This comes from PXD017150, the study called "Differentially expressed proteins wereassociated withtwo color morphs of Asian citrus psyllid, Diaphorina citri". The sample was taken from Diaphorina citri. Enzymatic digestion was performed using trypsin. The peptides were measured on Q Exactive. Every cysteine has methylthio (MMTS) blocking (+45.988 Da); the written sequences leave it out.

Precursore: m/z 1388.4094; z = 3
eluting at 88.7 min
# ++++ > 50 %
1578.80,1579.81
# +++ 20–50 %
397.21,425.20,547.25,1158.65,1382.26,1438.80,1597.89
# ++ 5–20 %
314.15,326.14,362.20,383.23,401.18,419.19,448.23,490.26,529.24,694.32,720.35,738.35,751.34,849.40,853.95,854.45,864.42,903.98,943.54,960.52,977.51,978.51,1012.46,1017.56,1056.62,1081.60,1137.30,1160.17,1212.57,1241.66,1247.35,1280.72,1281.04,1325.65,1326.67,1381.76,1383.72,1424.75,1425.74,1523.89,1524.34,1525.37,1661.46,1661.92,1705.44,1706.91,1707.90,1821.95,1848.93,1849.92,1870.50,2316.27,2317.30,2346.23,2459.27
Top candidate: (pyro)-QVDVPSFSGAFGILPNHVPTLAILKPGVITVYETEGASQK
ID confidence: 0.90
Elemental formula: C192H300N46O57
Monoisotopic mass: 4162.1990 Da
Error: +1.8 ppm
Matched intensity: 47%
Bond coverage: 14 of 39
Protein: ATP synthase F(1) complex subunit delta, mitochondrial (LOC103511460, A0A3Q0J2R9)
Protein positions: 93-132
Assignments:
362.20  y3
490.26  y5
720.35  y7
849.40  y8
1012.46  y9
1212.57  y11
1325.65  y12
1424.75  y13
1578.80  y15
1706.91  y16
853.95  y16^2+
1381.76  y26^2+
326.14  b3
425.20  b4
1848.93  b18
738.35  b7-18
397.21  a4
383.23  int PTLA
419.19  int PSFS
448.23  int PNHV
547.25  int PSFSGA
854.45  y16^2+ M+1
1579.81  y15 M+1
1849.92  b18 M+1